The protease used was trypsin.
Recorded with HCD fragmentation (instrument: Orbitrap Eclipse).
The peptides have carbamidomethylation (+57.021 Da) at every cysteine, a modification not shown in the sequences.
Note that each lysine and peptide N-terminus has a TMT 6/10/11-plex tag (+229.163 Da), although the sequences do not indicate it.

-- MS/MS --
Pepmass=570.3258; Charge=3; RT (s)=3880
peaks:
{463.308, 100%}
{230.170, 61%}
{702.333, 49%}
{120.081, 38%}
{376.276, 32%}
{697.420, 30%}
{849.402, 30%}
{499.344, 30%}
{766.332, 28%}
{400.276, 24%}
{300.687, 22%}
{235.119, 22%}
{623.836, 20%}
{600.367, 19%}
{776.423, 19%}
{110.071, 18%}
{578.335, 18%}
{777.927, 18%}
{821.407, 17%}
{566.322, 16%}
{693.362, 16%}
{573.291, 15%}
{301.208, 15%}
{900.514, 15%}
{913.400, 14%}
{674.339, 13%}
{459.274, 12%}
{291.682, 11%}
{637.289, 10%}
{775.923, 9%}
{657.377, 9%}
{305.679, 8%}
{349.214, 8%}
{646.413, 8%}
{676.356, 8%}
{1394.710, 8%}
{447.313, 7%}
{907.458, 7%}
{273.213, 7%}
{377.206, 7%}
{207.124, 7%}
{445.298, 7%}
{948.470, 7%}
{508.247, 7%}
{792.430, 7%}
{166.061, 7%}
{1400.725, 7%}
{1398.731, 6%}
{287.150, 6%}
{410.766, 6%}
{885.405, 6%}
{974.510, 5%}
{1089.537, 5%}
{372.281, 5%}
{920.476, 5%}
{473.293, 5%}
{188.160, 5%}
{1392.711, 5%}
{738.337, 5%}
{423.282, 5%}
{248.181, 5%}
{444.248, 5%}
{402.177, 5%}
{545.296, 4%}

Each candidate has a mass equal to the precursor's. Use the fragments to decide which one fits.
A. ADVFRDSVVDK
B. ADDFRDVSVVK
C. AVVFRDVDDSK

C, that is, AVVFRDVDDSK.

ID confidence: very strong
Peak labels: 120.081 immonium F, 230.170 intact tag, 273.213 a_1, 301.208 b_1, 372.281 a_2, 376.276 y_1, 400.276 b_2, 445.298 y_2-H2O, 459.274 b_6^2, 463.308 y_2, 499.344 b_3, 566.322 b_8^2, 578.335 y_3, 623.836 b_9^2, 646.413 b_4, 693.362 y_4, 792.430 y_5, 900.514 b_6-NH3, 907.458 y_6
Probable second peptide in the scan: M[+15.9949]MEEFVPHSK (3+, m/z 570.30): 508.247 b_2, 600.367 y_3, 637.289 b_3, 697.420 y_4, 766.332 b_4, 913.400 b_5